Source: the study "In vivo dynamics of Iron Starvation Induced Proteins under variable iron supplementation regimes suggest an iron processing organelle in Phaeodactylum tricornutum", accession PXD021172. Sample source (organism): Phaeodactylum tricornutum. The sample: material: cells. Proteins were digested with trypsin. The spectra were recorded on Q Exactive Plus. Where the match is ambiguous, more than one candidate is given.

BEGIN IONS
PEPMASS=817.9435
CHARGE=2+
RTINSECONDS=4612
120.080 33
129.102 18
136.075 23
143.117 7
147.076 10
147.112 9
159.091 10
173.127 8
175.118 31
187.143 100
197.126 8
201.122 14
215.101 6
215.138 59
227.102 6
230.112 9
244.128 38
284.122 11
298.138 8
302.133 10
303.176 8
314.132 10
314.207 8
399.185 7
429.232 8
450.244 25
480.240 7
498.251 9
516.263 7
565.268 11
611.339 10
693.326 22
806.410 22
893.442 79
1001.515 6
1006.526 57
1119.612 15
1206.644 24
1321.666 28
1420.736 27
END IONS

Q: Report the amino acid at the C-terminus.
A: It is arginine (R).

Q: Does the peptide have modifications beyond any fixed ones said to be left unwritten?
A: Nope.

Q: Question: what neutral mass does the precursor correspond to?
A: Neutral mass = 2 × (m/z − 1.00728) = 1633.872 Da.

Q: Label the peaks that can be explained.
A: y1 +R 175.118, y2 +Q 303.176, y3 +F 450.244, y4 +D 565.268, y5 +Q 693.326, y6 +L 806.410, y7 +S 893.442, y8 +L 1006.526, y9 +L 1119.612, y10 +S 1206.644, y11 +D 1321.666, y12 +V 1420.736, b2 +TI 215.138, b3 +V 314.207, b4 +D 429.232, b5 +S 516.263, b2-H2O 197.126, b5-H2O 498.251, b6-H2O 611.339, a2 187.143, internal SL-CO 173.127, internal SL 201.122, internal VD 215.101, internal VDS-H2O 284.122, internal VDS 302.133, Imm-F 120.080

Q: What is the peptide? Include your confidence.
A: TIVDSLLSLQDFQR
Probability: 99%